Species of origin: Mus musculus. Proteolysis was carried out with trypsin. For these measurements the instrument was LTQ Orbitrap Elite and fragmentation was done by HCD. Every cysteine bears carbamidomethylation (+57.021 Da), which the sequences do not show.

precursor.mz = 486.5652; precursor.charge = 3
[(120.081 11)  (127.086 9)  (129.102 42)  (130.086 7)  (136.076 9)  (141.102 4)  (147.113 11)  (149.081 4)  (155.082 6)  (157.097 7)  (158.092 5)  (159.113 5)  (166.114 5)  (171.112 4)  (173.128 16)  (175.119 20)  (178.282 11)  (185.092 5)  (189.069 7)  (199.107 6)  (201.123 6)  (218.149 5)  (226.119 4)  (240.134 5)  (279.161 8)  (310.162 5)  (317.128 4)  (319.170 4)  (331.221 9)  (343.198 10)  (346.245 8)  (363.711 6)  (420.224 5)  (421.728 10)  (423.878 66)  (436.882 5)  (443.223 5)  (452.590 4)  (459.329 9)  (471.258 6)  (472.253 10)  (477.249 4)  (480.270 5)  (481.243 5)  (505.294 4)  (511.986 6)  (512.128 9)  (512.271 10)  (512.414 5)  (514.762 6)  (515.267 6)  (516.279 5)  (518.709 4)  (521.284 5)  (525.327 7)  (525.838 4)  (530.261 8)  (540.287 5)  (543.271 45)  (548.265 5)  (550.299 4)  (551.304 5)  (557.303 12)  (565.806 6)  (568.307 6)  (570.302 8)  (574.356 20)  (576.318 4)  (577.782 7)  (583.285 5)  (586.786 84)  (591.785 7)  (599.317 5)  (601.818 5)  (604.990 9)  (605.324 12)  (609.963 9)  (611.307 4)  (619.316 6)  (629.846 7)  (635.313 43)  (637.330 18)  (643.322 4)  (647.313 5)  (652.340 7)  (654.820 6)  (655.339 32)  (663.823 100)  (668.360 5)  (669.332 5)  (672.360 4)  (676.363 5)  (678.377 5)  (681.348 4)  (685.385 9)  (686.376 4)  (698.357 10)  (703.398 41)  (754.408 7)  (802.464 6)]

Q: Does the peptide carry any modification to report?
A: No, none to report.

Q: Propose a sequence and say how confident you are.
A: MGPSGGEGVEPERR
Est. probability: 0.99

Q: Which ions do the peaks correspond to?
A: 158.09 is y1-NH3 | 166.11 is y2^2 | 175.12 is y1 | 189.07 is b2 | 279.16 is y4^2 | 331.22 is y2 | 421.73 is y7^2 | 423.88 is y12^3 | 514.76 is y9^2 | 515.27 is y9^2+i | 540.29 is y4-NH3 | 543.27 is y10^2 | 577.78 is y11-H2O^2 | 586.79 is y11^2 | 635.31 is y12^2 | 654.82 is y13-H2O^2 | 663.82 is y13^2 | 669.33 is y5-NH3
Probably co-isolated: TPKGPSSVEDIKAK, charge 3, m/z 486.27; its peaks: 147.11 is y1 | 199.11 is b2 | 218.15 is y2 | 346.25 is y3 | 459.33 is y4 | 568.31 is b6 | 574.36 is y5 | 655.34 is b7 | 703.40 is y6 | 754.41 is b8 | 802.46 is y7